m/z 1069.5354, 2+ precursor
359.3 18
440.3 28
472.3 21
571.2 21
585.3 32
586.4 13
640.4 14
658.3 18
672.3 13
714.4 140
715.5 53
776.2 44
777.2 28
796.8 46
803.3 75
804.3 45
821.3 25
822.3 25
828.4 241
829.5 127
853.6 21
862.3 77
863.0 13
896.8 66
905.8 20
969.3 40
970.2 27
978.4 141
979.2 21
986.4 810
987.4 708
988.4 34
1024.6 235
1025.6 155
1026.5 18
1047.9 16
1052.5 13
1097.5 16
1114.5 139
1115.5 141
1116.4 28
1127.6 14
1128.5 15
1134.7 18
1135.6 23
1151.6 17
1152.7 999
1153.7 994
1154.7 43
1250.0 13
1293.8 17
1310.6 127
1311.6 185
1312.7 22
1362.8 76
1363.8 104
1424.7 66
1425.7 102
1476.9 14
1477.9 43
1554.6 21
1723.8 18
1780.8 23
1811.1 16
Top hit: [TMT6plex]-ELLENPVQPINDMSYF - 99%
Precursor error: -2.0 ppm
Share of listed intensity explained: 51%
Cleavages seen: 8 of 15
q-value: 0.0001
Peaks accounted for:
ion	m/z
b2	472.3
b3	585.3
b3 13C	586.4
b4	714.4
b4 13C	715.5
y6	776.2
y6 13C	777.2
b5	828.4
b5 13C	829.5
y8-NH3	969.3
y8-NH3 13C	970.2
y8	986.4
b7	1024.6
b7 13C	1025.6
y9	1114.5
b8-NH3	1135.6
b8	1152.7
y11	1310.6
b10	1362.8
y12	1424.7
b11	1476.9

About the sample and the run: Sample species: Rattus norvegicus. Recorded for this sample: strain: Han Wistar (RjHan:WI); time: 12 weeks on diet; diet: CDAA and CSAA animals mixed in one TMT plex. The peptides come from proteins digested with trypsin. Spectra were recorded on Orbitrap Fusion Lumos using CID fragmentation. The fragment scans are low resolution (about ±0.5 m/z).